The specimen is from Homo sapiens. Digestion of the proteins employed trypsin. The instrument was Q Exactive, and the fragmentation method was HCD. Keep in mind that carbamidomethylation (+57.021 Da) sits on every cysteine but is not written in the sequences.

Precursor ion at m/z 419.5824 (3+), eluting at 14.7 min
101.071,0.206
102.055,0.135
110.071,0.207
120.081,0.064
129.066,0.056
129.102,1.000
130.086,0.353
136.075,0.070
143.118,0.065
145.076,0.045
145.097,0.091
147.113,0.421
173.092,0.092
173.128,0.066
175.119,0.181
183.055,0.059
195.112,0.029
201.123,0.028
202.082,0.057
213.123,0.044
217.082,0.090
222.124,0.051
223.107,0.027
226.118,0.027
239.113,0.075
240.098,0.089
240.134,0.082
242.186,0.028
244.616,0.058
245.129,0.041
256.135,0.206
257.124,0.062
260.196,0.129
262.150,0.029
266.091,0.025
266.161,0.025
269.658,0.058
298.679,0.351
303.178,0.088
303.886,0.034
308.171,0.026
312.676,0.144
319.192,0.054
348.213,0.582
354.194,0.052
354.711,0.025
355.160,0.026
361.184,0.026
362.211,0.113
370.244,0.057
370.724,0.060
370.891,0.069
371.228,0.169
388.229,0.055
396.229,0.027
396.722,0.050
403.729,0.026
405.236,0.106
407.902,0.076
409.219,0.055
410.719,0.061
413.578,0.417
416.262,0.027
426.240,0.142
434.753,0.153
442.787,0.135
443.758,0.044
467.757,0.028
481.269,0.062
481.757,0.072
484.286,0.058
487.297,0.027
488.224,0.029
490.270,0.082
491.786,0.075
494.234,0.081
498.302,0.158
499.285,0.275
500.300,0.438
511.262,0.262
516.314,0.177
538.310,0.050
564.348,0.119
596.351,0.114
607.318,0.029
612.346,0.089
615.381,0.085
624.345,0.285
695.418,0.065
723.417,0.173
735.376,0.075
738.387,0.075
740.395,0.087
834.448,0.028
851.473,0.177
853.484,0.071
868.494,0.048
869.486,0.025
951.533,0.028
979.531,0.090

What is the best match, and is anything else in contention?
1) EKDRLVQQLK | 0.99

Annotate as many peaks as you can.
147.113: y1 | 260.196: y2 | 516.314: y4 | 615.381: y5 | 442.787: y7++ | 500.300: y8++ | 564.348: y9++ | 869.486: b7 | 129.102: y1-H2O | 130.086: y1-NH3 | 242.186: y2-H2O | 370.244: y3-H2O | 371.228: y3-NH3 | 498.302: y4-H2O | 499.285: y4-NH3 | 491.786: y8-NH3++ | 240.134: b2-H2O | 355.160: b3-H2O | 511.262: b4-H2O | 256.135: b4-H2O++ | 624.345: b5-H2O | 312.676: b5-H2O++ | 723.417: b6-H2O | 362.211: b6-H2O++ | 851.473: b7-H2O | 426.240: b7-H2O++ | 979.531: b8-H2O | 490.270: b8-H2O++ | 102.055: a1 | 413.578: p-H2O+++ | 257.124: int(QQ) | 484.286: int(DRLV) | 101.071: imm. Q

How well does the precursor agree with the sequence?
Since the calculated m/z is 419.5822, the error works out to +0.4 ppm.

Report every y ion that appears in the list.
y1, y2, y4, y5, y7, y8 and y9.

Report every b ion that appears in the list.
b7.

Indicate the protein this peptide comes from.
ELKS/Rab6-interacting/CAST family member 1 (ERC1, Q8IUD2), residues 964 to 973.